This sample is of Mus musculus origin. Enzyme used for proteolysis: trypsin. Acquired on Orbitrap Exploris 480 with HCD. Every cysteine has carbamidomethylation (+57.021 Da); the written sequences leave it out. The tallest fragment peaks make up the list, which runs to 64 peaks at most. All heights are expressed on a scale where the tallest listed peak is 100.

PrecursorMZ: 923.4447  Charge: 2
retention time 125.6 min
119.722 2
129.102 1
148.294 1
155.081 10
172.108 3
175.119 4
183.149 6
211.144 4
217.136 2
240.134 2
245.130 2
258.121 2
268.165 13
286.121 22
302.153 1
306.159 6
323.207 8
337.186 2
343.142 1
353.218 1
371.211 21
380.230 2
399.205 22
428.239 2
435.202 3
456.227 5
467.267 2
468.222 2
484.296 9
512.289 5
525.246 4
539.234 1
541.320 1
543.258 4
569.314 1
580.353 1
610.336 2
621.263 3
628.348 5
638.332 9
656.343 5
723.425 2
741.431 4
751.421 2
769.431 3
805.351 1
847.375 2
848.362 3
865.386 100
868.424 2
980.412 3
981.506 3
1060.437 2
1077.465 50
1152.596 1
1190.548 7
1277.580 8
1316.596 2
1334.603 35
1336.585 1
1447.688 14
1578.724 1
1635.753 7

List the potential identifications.
LPGMIGSLPDPFGEEMR
Probability correct: 0.99
Alternative assignments: none in contention

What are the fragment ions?
- 155.081: PG internal
- 175.119: y1
- 183.149: a2
- 211.144: b2
- 217.136: MI-CO internal
- 245.130: MI internal
- 268.165: b3
- 286.121: PGM internal
- 302.153: GMI internal
- 306.159: y2
- 371.211: a4
- 399.205: b4
- 435.202: y3
- 456.227: PGMIG internal
- 484.296: a5
- 512.289: b5
- 539.234: y9²⁺
- 541.320: a6
- 543.258: PGMIGS internal
- 569.314: b6
- 621.263: y5
- 628.348: a7
- 638.332: b7-H2O
- 656.343: b7
- 741.431: a8
- 751.421: b8-H2O
- 769.431: b8
- 847.375: y7-H2O
- 848.362: y7-NH3
- 865.386: y7
- 980.412: y8
- 981.506: b10
- 1060.437: y9-NH3
- 1077.465: y9
- 1190.548: y10
- 1277.580: y11
- 1316.596: y12-H2O
- 1334.603: y12
- 1447.688: y13
- 1578.724: y14
- 1635.753: y15

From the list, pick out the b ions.
b2, b3, b4, b5, b6, b7, b8 and b10.

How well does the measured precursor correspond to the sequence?
Taking 923.4473 as the calculated m/z, the error equals -2.8 ppm.

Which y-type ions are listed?
y1, y2, y3, y5, y7, y8, y9, y10, y11, y12, y13, y14 and y15.

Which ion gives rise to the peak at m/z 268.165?
The peak at m/z 268.165 is assigned to b3, which represents the first 3 residues (LPG), charge 1+.